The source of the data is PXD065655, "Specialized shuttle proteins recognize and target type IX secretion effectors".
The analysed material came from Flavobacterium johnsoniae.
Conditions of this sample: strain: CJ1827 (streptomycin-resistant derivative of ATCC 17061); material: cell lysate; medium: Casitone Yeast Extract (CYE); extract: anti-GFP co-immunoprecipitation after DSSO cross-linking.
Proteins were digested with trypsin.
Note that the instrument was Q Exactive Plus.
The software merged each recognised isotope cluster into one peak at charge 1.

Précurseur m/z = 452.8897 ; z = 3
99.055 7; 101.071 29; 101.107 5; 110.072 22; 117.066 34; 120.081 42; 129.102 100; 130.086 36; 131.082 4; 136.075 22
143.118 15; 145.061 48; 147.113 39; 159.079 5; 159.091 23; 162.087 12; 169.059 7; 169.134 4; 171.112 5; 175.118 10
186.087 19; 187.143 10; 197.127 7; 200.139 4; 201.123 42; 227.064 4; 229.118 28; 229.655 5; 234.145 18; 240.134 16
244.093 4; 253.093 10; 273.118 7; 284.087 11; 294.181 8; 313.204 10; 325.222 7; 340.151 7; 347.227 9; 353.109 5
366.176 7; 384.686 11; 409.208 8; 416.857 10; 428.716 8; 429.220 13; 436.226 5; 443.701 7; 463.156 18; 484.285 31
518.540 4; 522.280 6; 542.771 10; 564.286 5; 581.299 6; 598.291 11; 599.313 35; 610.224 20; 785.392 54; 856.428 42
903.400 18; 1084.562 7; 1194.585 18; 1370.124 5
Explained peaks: {"y1 +K": 147.113, "y2 +S": 234.145, "y3 +L": 347.227, "y4 +H": 484.285, "y5 +D": 599.313, "y6 +W": 785.392, "y7 +A": 856.428, "y7^2": 428.716, "y9^2 +DL": 542.771, "b2 +SG": 145.061, "b3 +Q": 273.118, "y1-18": 129.102, "y1-17": 130.086, "y5-18": 581.299, "y6-17^2": 384.686, "y10-18": 1194.585, "y10-17^2": 598.291, "a2": 117.066, "int(GQ)": 186.087, "int(LS)": 201.123, "int(DL)": 229.118, "int(QD)": 244.093, "int(DH)": 253.093, "int(DHL)": 366.176, "immonium Q": 101.071, "immonium K": 101.107, "immonium H": 110.072, "immonium W": 159.091}
Sequence: SGQDLAWDHLSK
Conf.: 99%
Modifications: none; Elemental formula: C59H89N17O20; Monoisotopic mass: 1355.6470 Da; Precursor error: +0.2 ppm; Explained intensity: 67%; Backbone bonds with an ion: 9 of 11; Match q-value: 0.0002; Protein match: DUF6298 domain-containing protein (Fjoh_4090, A5FCG5); Organism: Flavobacterium johnsoniae; Neutral mass: 1355.647 Da